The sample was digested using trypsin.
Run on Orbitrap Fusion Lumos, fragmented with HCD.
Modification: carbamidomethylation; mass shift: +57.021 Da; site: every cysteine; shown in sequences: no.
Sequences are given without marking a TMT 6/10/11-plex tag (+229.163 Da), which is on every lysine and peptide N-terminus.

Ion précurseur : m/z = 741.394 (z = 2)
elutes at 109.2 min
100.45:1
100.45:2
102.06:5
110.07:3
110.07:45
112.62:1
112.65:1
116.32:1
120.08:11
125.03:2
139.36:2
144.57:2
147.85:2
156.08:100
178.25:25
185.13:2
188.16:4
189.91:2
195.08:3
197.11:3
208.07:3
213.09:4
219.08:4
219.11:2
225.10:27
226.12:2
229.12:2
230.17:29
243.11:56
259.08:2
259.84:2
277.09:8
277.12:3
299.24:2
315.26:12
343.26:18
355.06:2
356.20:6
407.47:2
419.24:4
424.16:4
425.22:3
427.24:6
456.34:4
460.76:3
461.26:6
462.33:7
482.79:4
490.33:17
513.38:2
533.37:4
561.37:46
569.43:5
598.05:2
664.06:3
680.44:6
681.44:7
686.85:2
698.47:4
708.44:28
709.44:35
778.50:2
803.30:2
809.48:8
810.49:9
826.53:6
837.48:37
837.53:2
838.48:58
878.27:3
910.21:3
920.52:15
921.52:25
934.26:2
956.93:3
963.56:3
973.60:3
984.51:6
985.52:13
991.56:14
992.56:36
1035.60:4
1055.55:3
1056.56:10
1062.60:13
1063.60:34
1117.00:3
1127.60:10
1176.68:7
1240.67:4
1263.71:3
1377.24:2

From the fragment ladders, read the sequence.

From precursor m/z 741.394 and charge 2+, the neutral mass comes to 1480.773 Da.

y fragments, read from the C-terminus, starting with one water and one proton (19.018):
y1 156.08: +137.06 = H
y2 243.11: +87.03 = S
y3 356.20: +113.09 = L/I
y4 427.24: +71.04 = A
Step from the final y ion to the whole peptide (MH+): 1054.54 = a stretch that the mass alone does not identify

We read the b series from the N-terminus, starting from a proton (1.007):
b1 343.26: +342.25 = L/I with the terminal +229.16
b2 490.33: +147.07 = F
b3 561.37: +71.04 = A
b4 708.44: +147.07 = F
b5 837.48: +129.04 = E
b6 984.51: +147.03 = M(+15.99)
b7 1055.55: +71.04 = A

For the matched peptide, LFAFEM(+15.99)AALSH, the calculated mass is 1480.759 Da. The steps do not tell L from I, so the letters chosen there are not shown by the ladders.

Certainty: 99%
Fragment assignments: 156.08 y1 | 243.11 y2 | 561.37 b3 | 110.07 imm(H) | 837.48 b5 | 230.17 cleaved tag | 708.44 b4 | 225.10 y2-H2O | 343.26 b1 | 490.33 b2 | 920.52 b6-CH4SO | 991.56 b7-CH4SO | 1062.60 b8-CH4SO | 315.26 a1 | 120.08 imm(F) | 277.09 EM(+15.99) internal | 809.48 a5 | 462.33 a2 | 680.44 a4 | 984.51 b6 | 427.24 y4 | 356.20 y3 | 102.06 imm(E) | 533.37 a3 | 424.16 FEM(+15.99) internal | 219.08 M(+15.99)A internal | 277.12 FE internal | 1055.55 b7 | 259.08 EM(+15.99)-H2O internal | 185.13 AL internal | 219.11 FA internal